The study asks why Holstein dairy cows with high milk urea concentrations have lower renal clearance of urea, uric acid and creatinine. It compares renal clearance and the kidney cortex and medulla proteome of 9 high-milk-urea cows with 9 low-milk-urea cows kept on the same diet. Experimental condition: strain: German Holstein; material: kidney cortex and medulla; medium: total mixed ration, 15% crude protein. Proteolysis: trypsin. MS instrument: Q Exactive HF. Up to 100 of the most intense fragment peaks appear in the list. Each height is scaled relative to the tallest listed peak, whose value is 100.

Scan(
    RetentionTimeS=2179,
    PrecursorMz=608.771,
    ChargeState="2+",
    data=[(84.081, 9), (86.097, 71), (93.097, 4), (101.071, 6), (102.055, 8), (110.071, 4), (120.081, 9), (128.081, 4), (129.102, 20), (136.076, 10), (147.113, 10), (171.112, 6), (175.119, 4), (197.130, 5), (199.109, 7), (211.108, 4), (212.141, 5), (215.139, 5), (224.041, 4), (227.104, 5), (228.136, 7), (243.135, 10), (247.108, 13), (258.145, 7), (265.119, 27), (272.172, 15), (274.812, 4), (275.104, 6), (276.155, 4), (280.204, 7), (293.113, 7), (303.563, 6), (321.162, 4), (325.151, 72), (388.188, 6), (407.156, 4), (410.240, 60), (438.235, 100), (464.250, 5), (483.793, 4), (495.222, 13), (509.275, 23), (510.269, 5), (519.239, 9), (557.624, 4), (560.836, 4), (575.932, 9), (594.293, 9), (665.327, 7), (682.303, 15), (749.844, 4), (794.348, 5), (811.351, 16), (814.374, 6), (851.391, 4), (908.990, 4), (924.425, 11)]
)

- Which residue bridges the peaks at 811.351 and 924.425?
  The residue matching the gap of 113.074 is leucine or isoleucine (L/I), residue mass 113.084.

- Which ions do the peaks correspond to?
  y1 147.113, y2 276.155, y4 519.239, y5 682.303, y6 811.351, y7 924.425, b2 293.113, y1-H2O 129.102, y2-H2O 258.145, b2-H2O 275.104, b3-H2O 388.188, a1 102.055, a2 265.119, EYN internal 407.156, K-NH3 immonium 84.081, L/I immonium 86.097, Y immonium 136.076

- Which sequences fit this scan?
  EYLEYNEEK 0.99

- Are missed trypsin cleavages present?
  Missed sites: 0.

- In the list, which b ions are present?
  b2.

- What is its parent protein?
  STAM-binding protein (STAMBP, F6PXF3), residues 139 to 147.

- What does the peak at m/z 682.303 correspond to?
  At m/z 682.303 the ion is y5, which denotes the last 5 residues (YNEEK), charge 1+.